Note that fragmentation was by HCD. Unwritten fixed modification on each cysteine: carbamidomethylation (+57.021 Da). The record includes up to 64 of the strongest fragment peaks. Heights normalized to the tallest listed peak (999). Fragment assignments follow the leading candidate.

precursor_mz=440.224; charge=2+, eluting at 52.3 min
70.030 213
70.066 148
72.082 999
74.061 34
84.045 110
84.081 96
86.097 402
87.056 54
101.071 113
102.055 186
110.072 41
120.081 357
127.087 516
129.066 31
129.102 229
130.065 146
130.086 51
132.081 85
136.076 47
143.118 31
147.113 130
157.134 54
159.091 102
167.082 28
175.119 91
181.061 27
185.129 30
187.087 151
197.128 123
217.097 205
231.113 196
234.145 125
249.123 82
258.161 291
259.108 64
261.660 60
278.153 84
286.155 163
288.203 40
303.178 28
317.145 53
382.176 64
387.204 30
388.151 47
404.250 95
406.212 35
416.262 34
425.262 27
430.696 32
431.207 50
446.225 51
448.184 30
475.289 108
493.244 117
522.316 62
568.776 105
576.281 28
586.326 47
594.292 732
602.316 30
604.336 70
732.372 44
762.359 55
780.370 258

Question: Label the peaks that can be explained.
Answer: 147.113 (y1 +K); 278.153 (y2 +M); 406.212 (y3 +Q); 493.244 (y4 +S); 594.292 (y5 +T); 780.370 (y6 +W); 286.155 (b2 +VW); 387.204 (b3 +T); 129.102 (y1-H2O); 130.086 (y1-NH3); 576.281 (y5-H2O); 762.359 (y6-H2O); 382.176 (y6-NH3++); 258.161 (a2); 317.145 (internal TSQ); 448.184 (internal TSQM); 72.082 (imm(V)); 74.061 (imm(T)); 84.045 (imm(Q-NH3)); 84.081 (imm(K-NH3)); 101.071 (imm(Q)); 159.091 (imm(W))

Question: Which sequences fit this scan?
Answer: VWTSQMK
Posterior probability: 0.99

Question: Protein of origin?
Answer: 6-phosphofructo-2-kinase/fructose-2,6-bisphosphatase 4 (PFKFB4, Q16877), residues 299 to 305.

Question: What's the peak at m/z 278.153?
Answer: The peak at m/z 278.153 is the ion y2, which here means the last 2 residues (MK), charge 1+.

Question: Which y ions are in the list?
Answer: y1, y2, y3, y4, y5 and y6.